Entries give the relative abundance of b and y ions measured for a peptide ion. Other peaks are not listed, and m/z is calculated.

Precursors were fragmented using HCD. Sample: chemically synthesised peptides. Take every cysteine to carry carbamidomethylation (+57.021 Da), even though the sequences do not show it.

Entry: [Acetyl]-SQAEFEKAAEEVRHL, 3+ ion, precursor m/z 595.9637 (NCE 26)
132.10=3 = y1
258.11=14 = b2
262.67=4 = y4++
269.16=4 = y2
327.19=4 = y5++
329.15=24 = b3
391.71=5 = y6++
425.26=6 = y3
427.23=5 = y7++
431.70=7 = b7++
458.19=9 = b4
462.75=3 = y8++
467.22=3 = b8++
502.74=2 = b9++
524.33=11 = y4
526.80=12 = y9++
567.26=1 = b10++
591.32=14 = y10++
605.26=4 = b5
653.37=13 = y5
664.85=49 = y11++
729.37=68 = y12++
734.30=2 = b6
759.37=4 = b13++
764.89=100 = y13++
782.42=15 = y6
827.89=9 = b14++
828.92=10 = y14++
853.45=7 = y7
862.39=1 = b7
924.49=5 = y8
933.43=6 = b8
1004.47=3 = b9
1133.51=2 = b10

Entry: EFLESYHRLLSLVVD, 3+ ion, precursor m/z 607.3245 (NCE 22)
134.04=25 = y1
233.11=28 = y2
277.12=2 = b2
607.85=8 = y10++
644.84=4 = b10++
688.35=5 = b11++
744.90=33 = b12++
772.43=3 = y13++
794.43=100 = b13++
843.96=32 = b14++

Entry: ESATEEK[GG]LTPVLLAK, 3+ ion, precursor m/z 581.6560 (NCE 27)
147.11=3 = y1
217.08=3 = b2
218.15=4 = y2
320.72=29 = y6++
331.23=6 = y3
371.25=8 = y7++
389.17=1 = b4
444.32=9 = y4
518.21=1 = b5
543.39=5 = y5
548.86=4 = y9++
552.26=1 = b9++
613.38=2 = y10++
640.44=100 = y6
647.25=2 = b6
677.90=2 = y11++
728.42=4 = y12++
741.49=28 = y7
763.94=5 = y13++
807.46=3 = y14++
854.57=10 = y8
889.39=2 = b7
1002.47=2 = b8
1103.52=1 = b9

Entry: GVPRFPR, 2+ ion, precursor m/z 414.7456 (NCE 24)
157.10=33 = b2
175.12=23 = y1
272.17=8 = y2
336.70=100 = y5++
386.23=3 = y6++
410.25=11 = b4
419.24=16 = y3
557.32=7 = b5
575.34=2 = y4
654.37=10 = b6
672.39=33 = y5

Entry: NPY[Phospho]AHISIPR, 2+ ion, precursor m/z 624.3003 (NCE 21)
175.12=9 = y1
212.10=11 = b2
272.17=54 = y2
385.26=12 = y3
455.13=3 = b3
472.29=50 = y4
518.75=25 = y8++
526.17=22 = b4
567.28=100 = y9++
585.37=19 = y5
663.23=19 = b5
722.43=23 = y6
776.31=43 = b6
793.47=23 = y7
863.34=7 = b7
976.43=27 = b8
1036.50=9 = y8
1073.48=3 = b9

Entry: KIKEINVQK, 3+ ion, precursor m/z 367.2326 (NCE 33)
147.11=100 = y1
242.19=52 = b2
275.17=57 = y2
374.24=62 = y3
429.76=24 = y7++
488.28=67 = y4
499.32=14 = b4
601.37=38 = y5
612.41=14 = b5
726.45=14 = b6
730.41=43 = y6
858.50=14 = y7

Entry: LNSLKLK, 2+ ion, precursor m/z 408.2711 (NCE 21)
147.11=9 = y1
228.13=41 = b2
260.20=7 = y2
294.71=2 = y5++
315.17=7 = b3
351.73=18 = y6++
388.29=6 = y3
428.25=1 = b4
501.38=11 = y4
556.35=4 = b5
588.41=100 = y5
669.43=8 = b6
702.45=62 = y6

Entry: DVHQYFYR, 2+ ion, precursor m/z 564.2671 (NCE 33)
175.12=20 = y1
215.10=2 = b2
338.18=8 = y2
352.16=28 = b3
457.22=85 = y6++
480.22=10 = b4
485.25=16 = y3
506.75=8 = y7++
643.28=4 = b5
648.31=63 = y4
776.37=100 = y5
790.35=2 = b6
913.43=29 = y6

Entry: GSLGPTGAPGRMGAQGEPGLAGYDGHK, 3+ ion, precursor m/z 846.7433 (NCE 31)
147.11=3 = y1
258.14=4 = b3
284.17=4 = y2
315.17=14 = b4
341.19=24 = y3
456.22=6 = y4
507.75=45 = y10++
513.27=4 = b6
541.77=2 = b12++
570.29=5 = b7
619.28=5 = y5
641.33=7 = b8
676.30=21 = y6
698.34=5 = b16++
747.34=23 = y7
762.86=3 = b17++
860.43=5 = y8
896.44=2 = b20++
900.93=4 = y18++
917.45=10 = y9
931.96=2 = b21++
949.45=99 = y19++
984.97=16 = y20++
1013.48=47 = y21++
1014.50=100 = y10
1064.01=19 = y22++
1082.54=4 = b12
1112.53=39 = y23++
1141.04=27 = y24++
1143.54=2 = y11
1200.56=8 = y12
1524.72=8 = b17

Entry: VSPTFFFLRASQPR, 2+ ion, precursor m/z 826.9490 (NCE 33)
175.12=26 = y1
187.11=15 = b2
272.17=49 = y2
385.21=9 = b4
400.23=11 = y3
414.25=4 = y7++
487.26=19 = y4
487.78=11 = y8++
532.28=5 = b5
558.30=41 = y5
561.31=8 = y9++
634.85=10 = y10++
679.34=7 = b6
714.40=3 = y6
733.90=100 = y12++
777.41=44 = y13++
826.41=45 = b7
939.50=3 = b8
974.55=4 = y8
1095.60=13 = b9
1121.62=7 = y9
1166.64=4 = b10
1253.67=9 = b11
1268.69=3 = y10
1381.73=33 = b12
1478.78=10 = b13

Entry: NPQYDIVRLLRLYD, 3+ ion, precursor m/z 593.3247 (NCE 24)
134.04=3 = y1
212.10=9 = b2
340.16=12 = b3
474.78=9 = y7++
524.32=18 = y8++
550.30=3 = b9++
566.29=3 = y4
580.86=35 = y9++
638.37=35 = y10++
719.91=100 = y11++
783.94=56 = y12++
832.46=18 = y13++

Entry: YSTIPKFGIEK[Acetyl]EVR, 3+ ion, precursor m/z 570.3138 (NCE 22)
251.10=12 = b2
274.19=2 = y2
351.69=1 = y5++
352.15=3 = b3
403.23=1 = y3
419.23=1 = b7++
465.23=3 = b4
573.34=3 = y4
574.33=2 = y9++
622.85=100 = y10++
679.40=11 = y11++
702.38=4 = y5
729.92=46 = y12++
773.44=23 = y13++
872.48=1 = y7
1019.55=2 = y8

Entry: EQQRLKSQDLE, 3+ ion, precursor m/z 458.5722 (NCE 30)
148.06=100 = y1
258.11=7 = b2
261.14=9 = y2
360.18=1 = y6++
494.77=1 = y8++
499.77=8 = b8++
542.27=7 = b4
557.29=95 = b9++
558.80=7 = y9++
613.83=6 = b10++
622.83=4 = y10++
655.35=12 = b5
783.45=8 = b6
870.48=1 = b7

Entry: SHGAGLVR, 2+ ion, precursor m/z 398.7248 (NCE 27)
175.12=8 = y1
225.10=51 = b2
282.12=5 = b3
353.16=2 = b4
355.21=37 = y7++
444.29=5 = y4
515.33=10 = y5
523.26=2 = b6
572.35=100 = y6